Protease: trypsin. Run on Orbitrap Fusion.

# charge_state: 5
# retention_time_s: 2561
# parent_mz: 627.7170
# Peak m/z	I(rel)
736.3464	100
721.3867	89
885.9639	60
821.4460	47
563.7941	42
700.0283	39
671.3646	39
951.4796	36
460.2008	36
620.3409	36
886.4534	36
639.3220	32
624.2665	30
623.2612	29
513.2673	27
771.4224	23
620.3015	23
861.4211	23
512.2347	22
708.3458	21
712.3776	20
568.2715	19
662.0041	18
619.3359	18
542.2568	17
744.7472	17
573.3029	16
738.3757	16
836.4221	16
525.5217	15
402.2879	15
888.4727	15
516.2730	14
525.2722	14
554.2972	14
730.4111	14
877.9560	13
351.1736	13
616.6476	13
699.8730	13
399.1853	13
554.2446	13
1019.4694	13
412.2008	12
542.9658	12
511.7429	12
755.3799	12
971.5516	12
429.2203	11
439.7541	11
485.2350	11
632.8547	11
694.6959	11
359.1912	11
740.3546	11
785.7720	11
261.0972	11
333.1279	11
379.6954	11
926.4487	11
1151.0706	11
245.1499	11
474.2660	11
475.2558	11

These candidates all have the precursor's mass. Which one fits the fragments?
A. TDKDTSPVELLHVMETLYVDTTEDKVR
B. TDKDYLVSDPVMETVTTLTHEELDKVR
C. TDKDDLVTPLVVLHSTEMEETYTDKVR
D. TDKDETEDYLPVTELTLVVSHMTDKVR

Option B. Matched b and y fragment ions: 3 for A, 14 for B, 2 for C and 3 for D.

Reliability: 0.99
Marked peaks: 399.19 int(VSDP) | 402.29 y3 | 460.20 b4 | 513.27 y8++ | 563.79 y9++ | 620.34 y10++ | 623.26 b5 | 700.03 y18+++ | 712.38 y12-H2O++ | 721.39 y12++ | 736.35 b6 | 738.38 y19+++ | 821.45 y14++ | 885.96 y15++ | 888.47 y7 | 951.48 y16++ | 1019.47 b9-H2O